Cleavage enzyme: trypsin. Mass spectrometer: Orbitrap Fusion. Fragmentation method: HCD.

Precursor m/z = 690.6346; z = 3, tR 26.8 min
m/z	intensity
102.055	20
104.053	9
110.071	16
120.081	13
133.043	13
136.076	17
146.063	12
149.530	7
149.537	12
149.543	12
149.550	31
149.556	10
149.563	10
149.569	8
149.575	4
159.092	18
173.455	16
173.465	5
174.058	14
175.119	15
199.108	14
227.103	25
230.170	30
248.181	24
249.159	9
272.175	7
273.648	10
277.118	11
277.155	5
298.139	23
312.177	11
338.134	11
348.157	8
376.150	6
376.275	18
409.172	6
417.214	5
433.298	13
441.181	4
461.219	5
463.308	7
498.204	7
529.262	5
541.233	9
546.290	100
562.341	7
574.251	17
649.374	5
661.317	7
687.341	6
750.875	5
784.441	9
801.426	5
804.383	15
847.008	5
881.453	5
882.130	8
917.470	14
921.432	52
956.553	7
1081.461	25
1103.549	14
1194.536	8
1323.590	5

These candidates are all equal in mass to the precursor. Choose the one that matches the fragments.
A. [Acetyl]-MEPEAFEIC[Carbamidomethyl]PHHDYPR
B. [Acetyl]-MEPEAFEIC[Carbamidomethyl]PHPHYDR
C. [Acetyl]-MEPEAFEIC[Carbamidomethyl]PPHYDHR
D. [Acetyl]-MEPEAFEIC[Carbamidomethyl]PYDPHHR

Option: D; peptide: [Acetyl]-MEPEAFEIC[Carbamidomethyl]PYDPHHR.

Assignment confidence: 99%
Peaks accounted for: [(102.055, "imm E"), (104.053, "imm M"), (110.071, "imm H"), (120.081, "imm F"), (133.043, "imm C(cam)"), (136.076, "imm Y"), (146.063, "a1"), (174.058, "b1"), (175.119, "y1"), (273.648, "y4++"), (298.139, "int PEA"), (312.177, "y2"), (348.157, "int EAF"), (376.150, "int PYD"), (461.219, "y7++"), (529.262, "y4-NH3"), (541.233, "y8++"), (546.290, "y4"), (574.251, "int PEAFE"), (661.317, "y5"), (921.432, "y7"), (1081.461, "y8"), (1194.536, "y9"), (1323.590, "y10")]